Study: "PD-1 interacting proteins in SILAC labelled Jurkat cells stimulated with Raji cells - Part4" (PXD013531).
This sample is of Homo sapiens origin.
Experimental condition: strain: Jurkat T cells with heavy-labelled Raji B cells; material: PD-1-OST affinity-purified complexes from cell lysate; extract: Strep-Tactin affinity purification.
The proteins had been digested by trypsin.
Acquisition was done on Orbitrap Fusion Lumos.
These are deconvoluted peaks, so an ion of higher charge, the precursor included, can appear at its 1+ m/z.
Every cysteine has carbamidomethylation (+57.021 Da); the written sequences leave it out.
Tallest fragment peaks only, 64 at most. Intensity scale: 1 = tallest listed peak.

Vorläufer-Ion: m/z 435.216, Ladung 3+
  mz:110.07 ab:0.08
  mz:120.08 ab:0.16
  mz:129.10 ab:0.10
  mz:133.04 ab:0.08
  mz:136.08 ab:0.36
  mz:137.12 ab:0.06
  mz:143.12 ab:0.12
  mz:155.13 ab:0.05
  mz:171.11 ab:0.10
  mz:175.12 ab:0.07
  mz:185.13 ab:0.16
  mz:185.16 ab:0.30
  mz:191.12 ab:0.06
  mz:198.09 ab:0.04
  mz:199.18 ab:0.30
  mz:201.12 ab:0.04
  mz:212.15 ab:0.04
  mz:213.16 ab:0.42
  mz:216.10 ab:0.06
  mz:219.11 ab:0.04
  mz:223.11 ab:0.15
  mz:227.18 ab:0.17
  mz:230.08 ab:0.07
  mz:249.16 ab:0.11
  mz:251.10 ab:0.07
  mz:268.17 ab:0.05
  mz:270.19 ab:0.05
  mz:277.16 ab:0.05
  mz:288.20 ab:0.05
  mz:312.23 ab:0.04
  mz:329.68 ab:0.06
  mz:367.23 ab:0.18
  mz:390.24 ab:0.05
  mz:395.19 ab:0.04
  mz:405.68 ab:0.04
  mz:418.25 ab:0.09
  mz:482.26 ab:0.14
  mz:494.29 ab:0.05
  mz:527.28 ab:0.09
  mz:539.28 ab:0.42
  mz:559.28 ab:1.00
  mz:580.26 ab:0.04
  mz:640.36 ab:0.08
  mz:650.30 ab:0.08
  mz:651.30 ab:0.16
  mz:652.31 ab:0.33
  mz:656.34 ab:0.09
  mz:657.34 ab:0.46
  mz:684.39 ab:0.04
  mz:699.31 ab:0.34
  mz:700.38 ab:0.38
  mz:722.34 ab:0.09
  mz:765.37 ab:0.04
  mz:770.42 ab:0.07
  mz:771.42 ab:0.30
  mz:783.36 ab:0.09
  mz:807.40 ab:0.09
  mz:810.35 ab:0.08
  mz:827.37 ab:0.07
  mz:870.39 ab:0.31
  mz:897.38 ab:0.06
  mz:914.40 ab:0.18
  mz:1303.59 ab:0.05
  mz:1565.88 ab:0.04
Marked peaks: -
Best candidate: no peptide assigned
Precursor neutral mass: 1302.626 Da